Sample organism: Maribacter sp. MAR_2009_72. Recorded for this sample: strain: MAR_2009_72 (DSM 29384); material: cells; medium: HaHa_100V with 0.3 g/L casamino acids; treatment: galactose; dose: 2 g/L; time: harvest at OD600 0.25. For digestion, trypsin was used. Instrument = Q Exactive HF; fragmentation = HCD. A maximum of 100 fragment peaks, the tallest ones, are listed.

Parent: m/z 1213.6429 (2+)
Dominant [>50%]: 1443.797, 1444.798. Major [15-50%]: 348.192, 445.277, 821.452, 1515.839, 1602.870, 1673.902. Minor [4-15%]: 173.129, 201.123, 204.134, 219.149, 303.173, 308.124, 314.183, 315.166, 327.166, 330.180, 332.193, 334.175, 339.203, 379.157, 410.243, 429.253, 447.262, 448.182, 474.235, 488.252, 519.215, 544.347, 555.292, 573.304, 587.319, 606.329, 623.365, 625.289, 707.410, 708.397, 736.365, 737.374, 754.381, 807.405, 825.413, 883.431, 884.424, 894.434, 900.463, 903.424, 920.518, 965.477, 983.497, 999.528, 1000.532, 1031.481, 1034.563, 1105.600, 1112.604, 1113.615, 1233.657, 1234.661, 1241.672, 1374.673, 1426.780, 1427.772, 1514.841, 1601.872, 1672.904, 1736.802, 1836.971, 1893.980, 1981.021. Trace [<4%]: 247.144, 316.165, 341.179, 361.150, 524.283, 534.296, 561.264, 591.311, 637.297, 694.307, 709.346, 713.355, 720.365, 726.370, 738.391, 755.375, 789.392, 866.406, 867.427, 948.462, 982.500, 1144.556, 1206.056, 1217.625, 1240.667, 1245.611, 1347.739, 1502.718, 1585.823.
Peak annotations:
204.13	y2 +GK
332.19	y3 +Q
445.28	y4 +L
544.35	y5 +V
707.41	y6 +Y
821.45	y7 +N
920.52	y8 +V
1034.56	y9 +N
1105.60	y10 +A
1233.66	y11 +Q
1443.80	y13 +PL
1514.84	y14 +A
1601.87	y15 +S
1672.90	y16 +A
201.12	b2 +SI
348.19	b3 +F
447.26	b4 +V
534.30	b5 +S
591.31	b6 +G
754.38	b7 +Y
825.41	b8 +A
314.18	y3-H2O
315.17	y3-NH3
1426.78	y13-NH3
330.18	b3-H2O
429.25	b4-H2O
573.30	b6-H2O
736.37	b7-H2O
807.41	b8-H2O
894.43	b9-H2O
965.48	b10-H2O
173.13	a2
219.15	internal-FV-CO
247.14	internal-FV
308.12	internal-SGY
316.17	internal-FVS-H2O
327.17	internal-ASAP
334.18	internal-FVS
339.20	internal-PLQ
410.24	internal-APLQ
524.28	internal-PLQAN
1234.66	y11 M+1
1427.77	y13-NH3 M+1
1444.80	y13 M+1
1515.84	y14 M+1
Best match: SIFVSGYASAPLQANVNYVLQGK (confidence 0.99)
Mods: none
Chemical formula: C111H172N28O33
Precursor error: +2.9 ppm
Intensity explained: 64%
Backbone bonds with an ion: 19 of 22